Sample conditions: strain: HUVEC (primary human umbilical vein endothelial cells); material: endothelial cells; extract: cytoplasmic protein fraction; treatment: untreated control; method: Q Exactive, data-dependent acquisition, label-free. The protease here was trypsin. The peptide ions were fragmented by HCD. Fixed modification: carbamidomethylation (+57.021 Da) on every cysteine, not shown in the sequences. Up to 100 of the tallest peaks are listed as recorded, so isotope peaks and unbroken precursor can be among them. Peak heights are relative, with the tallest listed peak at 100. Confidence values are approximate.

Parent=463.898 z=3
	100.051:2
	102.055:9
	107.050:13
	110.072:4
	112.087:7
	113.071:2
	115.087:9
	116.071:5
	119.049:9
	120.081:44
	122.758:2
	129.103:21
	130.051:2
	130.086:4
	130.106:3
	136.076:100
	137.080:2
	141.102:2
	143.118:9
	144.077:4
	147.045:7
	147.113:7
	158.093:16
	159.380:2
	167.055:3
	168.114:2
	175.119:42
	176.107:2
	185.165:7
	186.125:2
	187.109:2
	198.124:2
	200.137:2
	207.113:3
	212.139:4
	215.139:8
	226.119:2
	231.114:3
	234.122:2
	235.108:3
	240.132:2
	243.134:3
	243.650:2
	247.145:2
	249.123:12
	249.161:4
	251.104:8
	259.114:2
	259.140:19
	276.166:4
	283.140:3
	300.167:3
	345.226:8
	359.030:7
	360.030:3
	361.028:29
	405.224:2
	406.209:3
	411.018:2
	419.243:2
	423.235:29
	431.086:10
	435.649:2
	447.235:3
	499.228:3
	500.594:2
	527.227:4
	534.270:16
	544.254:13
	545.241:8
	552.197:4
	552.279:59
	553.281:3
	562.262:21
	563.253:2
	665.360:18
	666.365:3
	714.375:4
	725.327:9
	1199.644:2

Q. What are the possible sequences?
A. KGNFN(deam)YIEFTR
Probability: 0.99

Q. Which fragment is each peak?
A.
E immonium: 102.055
R-NH3 immonium: 112.087
F immonium: 120.081
Y immonium: 136.076
Y immonium isotope: 137.080
y1-NH3: 158.093
b2-H2O: 168.114
y1: 175.119
b2: 186.125
IE-CO internal: 215.139
FT-H2O internal: 231.114
IE internal: 243.134
FT internal: 249.123
y2-NH3: 259.140
y2: 276.166
b3-NH3: 283.140
b3: 300.167
y3-H2O: 405.224
y3-NH3: 406.209
a4: 419.243
y3: 423.235
b4: 447.235
y4-H2O: 534.270
b5-H2O: 544.254
b5-NH3: 545.241
y4: 552.279
y4 isotope: 553.281
b5: 562.262
y5: 665.360
y5 isotope: 666.365
b6: 725.327